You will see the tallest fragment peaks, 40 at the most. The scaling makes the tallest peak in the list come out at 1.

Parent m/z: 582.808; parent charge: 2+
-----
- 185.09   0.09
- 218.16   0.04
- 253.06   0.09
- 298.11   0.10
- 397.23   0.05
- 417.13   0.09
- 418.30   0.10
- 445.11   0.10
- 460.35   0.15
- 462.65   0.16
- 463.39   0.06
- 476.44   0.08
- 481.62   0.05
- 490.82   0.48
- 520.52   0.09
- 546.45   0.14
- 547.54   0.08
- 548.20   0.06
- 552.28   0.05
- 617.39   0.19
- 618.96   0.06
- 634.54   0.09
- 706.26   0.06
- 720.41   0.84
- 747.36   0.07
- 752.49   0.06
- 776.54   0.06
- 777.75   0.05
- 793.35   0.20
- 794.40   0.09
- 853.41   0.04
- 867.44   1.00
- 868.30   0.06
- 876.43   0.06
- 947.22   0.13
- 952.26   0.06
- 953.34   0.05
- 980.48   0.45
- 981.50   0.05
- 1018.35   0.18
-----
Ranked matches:
#1 ALLFCAQEAAK, probability 0.99
Modifications: none
Calculated monoisotopic mass: 1163.6009 Da
Matched intensity: 72%
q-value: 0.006
Measured neutral mass: 1163.601 Da
Annotation:
218.16: y2
418.30: y4
546.45: y5
617.39: y6
720.41: y7
867.44: y8
980.48: y9
490.82: y9^2
185.09: b2
298.11: b3
445.11: b4
548.20: b5
747.36: b7
876.43: b8
947.22: b9
1018.35: b10
417.13: a4
868.30: y8+i
981.50: y9+i

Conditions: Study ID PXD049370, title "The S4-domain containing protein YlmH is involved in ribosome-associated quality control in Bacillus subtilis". The origin of the sample is Bacillus subtilis subsp. subtilis str. 168. The sample: strain: 168; material: cells; medium: LB; extract: anti-FLAG affinity pull-down, in-gel tryptic digest. Digestion was done with trypsin. The instrument in this experiment was Q Exactive Plus. Fragments were measured at unit resolution, so match them within 0.5 m/z.